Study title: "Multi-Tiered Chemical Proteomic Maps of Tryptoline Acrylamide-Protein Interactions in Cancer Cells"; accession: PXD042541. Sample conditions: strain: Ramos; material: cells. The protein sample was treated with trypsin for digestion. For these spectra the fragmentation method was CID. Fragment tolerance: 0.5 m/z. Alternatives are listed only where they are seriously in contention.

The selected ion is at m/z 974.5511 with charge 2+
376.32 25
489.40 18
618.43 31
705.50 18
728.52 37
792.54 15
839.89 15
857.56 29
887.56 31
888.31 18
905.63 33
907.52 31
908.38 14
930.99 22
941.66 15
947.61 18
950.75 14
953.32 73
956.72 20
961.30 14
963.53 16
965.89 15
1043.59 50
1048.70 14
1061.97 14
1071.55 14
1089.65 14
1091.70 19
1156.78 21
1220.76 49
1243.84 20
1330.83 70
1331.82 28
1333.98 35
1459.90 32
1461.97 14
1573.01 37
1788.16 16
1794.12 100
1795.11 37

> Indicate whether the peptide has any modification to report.
Yes. To report: a TMTpro tag on the N-terminus.

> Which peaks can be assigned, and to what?
y6 (728.52), y7 +E (857.56), y8 +W (1043.59), y9 +L (1156.78), y10 +S (1243.84), y11 +S (1330.83), y12 +E (1459.90), y13 +L (1573.01), b1 +(tmtpro)-A (376.32), b2 +L (489.40), b3 +E (618.43), b4 +S (705.50), b5 +S (792.54), b6 +L (905.63), b7 +W (1091.70), b8 +E (1220.76), b9 +L (1333.98), b10 +Q (1461.97), b6-H2O (887.56), prec-H2O++ (965.89), y11 isotope (1331.82)

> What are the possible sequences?
(tmtpro)-ALESSLWELQALQR, probability 0.99

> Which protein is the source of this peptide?
Nucleolar complex protein 4 homolog (NOC4L, Q9BVI4), residues 430 to 443.

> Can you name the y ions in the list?
y6, y7, y8, y9, y10, y11, y12 and y13.

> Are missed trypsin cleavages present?
No.